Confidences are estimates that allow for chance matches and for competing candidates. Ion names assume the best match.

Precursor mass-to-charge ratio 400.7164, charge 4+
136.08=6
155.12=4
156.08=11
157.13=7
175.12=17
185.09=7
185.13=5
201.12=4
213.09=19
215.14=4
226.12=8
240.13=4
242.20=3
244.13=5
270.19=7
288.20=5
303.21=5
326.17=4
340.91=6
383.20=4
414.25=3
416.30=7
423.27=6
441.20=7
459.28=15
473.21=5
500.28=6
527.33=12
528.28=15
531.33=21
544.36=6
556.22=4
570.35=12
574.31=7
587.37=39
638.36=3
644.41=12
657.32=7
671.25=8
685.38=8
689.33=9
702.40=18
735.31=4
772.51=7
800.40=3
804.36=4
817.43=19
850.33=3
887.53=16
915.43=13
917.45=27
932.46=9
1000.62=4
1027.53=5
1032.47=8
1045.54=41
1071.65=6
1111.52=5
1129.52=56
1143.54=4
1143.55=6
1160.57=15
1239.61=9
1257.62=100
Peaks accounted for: 185.09 [internal PD-CO], 213.09 [internal PD], 215.14 [b2], 303.21 [y2], 326.17 [internal PDI], 441.20 [internal PDID], 556.22 [internal PDIDD], 570.35 [y4-NH3], 587.37 [y4], 671.25 [internal PDIDDD], 685.38 [y5-NH3], 702.40 [y5], 800.40 [y6-NH3], 817.43 [y6], 915.43 [y7-NH3], 932.46 [y7], 1027.53 [y8-H2O], 1045.54 [y8], 1143.54 [y9-NH3], 1160.57 [y9], 1239.61 [y10-H2O], 1257.62 [y10]
Call: LTKPDIDDDQRRK
Match probability: 99%
Mass error: -0.7 ppm | Share of listed intensity explained: 48% | Cleavages seen: 9 of 12 | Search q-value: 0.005 | Order taken from the database: L1-T2, Q10-R11, R12-K13

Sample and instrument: Sample origin: Caenorhabditis elegans. Proteins were subjected to digestion with chymotrypsin.